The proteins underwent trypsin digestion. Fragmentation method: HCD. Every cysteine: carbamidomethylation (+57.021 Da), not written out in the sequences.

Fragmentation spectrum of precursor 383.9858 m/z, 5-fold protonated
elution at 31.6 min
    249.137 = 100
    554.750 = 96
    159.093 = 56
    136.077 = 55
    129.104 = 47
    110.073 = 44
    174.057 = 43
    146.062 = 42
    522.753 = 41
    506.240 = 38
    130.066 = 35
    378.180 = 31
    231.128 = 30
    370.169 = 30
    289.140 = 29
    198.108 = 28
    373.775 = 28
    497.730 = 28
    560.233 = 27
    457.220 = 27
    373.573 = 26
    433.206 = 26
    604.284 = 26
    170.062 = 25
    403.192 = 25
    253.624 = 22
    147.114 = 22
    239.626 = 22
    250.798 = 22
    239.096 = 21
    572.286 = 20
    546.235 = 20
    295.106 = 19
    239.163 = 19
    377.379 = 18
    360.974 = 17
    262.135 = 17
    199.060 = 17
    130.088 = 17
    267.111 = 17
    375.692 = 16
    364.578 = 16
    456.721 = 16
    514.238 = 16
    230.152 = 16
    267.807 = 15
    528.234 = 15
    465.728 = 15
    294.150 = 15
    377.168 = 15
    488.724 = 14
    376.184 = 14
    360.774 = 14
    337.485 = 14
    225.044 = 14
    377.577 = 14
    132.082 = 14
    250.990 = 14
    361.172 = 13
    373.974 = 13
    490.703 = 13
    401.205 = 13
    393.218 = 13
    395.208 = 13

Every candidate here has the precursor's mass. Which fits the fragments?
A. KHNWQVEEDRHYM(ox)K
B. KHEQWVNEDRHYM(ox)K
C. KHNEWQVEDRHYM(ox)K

B fits best.

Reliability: 0.99
Peak annotations: {"110.07": "H immonium", "129.10": "y1-H2O+", "130.09": "y1-NH3+", "136.08": "Y immonium", "147.11": "y1+", "159.09": "W immonium", "198.11": "b3++", "230.15": "y2-CH4SO+", "249.14": "b2-NH3+", "250.80": "y5+++", "253.62": "b4-NH3++", "262.14": "b4++", "267.11": "internal-HE", "289.14": "y6+++", "294.15": "y2+", "370.17": "y8+++", "375.69": "y5++", "378.18": "b3-NH3+", "393.22": "y3-CH4SO+", "395.21": "b3+", "401.21": "y6-CH4SO++", "403.19": "y9+++", "433.21": "y6++", "457.22": "y3+", "465.73": "y7-CH4SO++", "488.72": "y7-H2O++", "497.73": "y7++", "506.24": "b4-NH3+", "522.75": "y8-CH4SO++", "546.24": "y8-NH3++", "554.75": "y8++", "572.29": "y9-CH4SO++", "604.28": "y9++"}